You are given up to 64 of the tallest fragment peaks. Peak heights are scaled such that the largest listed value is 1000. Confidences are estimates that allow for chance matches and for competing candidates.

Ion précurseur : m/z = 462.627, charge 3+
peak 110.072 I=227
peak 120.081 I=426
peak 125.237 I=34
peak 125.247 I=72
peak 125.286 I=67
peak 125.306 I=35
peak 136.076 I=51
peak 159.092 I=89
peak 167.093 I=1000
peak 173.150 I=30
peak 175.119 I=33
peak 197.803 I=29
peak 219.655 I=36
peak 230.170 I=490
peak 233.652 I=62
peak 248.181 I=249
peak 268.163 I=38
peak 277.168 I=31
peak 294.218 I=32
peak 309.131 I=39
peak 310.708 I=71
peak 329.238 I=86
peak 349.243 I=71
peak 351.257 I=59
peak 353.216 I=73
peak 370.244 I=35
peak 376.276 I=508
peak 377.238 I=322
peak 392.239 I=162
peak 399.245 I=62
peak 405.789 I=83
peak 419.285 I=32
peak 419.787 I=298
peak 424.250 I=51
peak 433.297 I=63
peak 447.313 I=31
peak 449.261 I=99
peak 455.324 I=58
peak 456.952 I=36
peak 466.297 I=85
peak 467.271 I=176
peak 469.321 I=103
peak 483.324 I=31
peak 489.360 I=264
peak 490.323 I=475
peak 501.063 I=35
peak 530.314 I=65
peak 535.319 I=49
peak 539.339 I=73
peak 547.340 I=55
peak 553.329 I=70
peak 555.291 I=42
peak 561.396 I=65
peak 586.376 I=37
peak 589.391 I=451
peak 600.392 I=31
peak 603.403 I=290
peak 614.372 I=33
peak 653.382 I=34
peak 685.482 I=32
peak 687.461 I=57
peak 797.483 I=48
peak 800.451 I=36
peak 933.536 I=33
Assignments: 110.072 is imm H; 120.081 is imm F; 230.170 is tag ion; 309.131 is int. H(+57.02)N; 349.243 is a1+; 376.276 is y1+; 377.238 is b1+; 392.239 is b4++; 399.245 is y4++; 449.261 is b5++; 456.952 is p-NH3+++; 489.360 is y2+; 490.323 is b2+; 561.396 is a3+; 586.376 is y3-NH3+; 589.391 is b3+; 603.403 is y3+; 797.483 is y4+
Sequence: (+229.16)-FLVH(+57.02)NIK(+229.16)
Confidence: very likely, 90%
Modifications: a TMT 6/10/11-plex tag on the N-terminus, carbamidomethylation on H4 and a TMT 6/10/11-plex tag on K7
Calculated monoisotopic mass: 1384.8597 Da
Protein match: 60S ribosomal protein L32 (A0A8C4ZRU7)
Residues: 92-98
Taxon: Gadus morhua
Neutral mass: 1384.859 Da
Residues whose order the peaks leave open: none

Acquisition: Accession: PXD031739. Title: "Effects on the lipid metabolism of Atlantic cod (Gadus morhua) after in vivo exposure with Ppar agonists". Biological source: Gadus morhua. Juvenile male Atlantic cod were injected with the Ppar agonists WY-14,643 or GW501516 at low and high dose, or with solvent control. Liver proteomics with TMT 10-plex labelling was used to study effects on lipid metabolism. Sample conditions: material: liver. Peptides were produced with trypsin as the protease. Tandem mass spectra were obtained on Q Exactive by means of HCD fragmentation.